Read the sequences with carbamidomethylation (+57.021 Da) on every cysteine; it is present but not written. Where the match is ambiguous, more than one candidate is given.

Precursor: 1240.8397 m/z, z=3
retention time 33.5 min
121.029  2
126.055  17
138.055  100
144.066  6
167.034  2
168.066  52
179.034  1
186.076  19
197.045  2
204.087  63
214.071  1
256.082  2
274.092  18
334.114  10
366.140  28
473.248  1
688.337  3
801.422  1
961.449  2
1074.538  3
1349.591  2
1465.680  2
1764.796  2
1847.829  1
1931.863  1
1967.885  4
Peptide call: NSTLCDLCIGSASGPGR plus an N-glycan near 1956 Da; its composition is open
Match confidence: highly likely
Peak assignments:
ox HexNAc fragment 138.055
ox HexNAc fragment 144.066
ox HexNAc-2H2O 168.066
ox HexNAc-H2O 186.076
ox HexNAc 204.087
ox HexHexNAc 366.140
y5 473.248
y8 688.337
y9 801.422
y10 961.449
y11 1074.538
y13 1349.591
Y0 1764.796
Y1 1967.885

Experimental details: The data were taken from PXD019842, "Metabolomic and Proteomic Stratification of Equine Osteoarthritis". The sample comes from Equus caballus. Cleaved with trypsin. Instrument of acquisition: Q Exactive.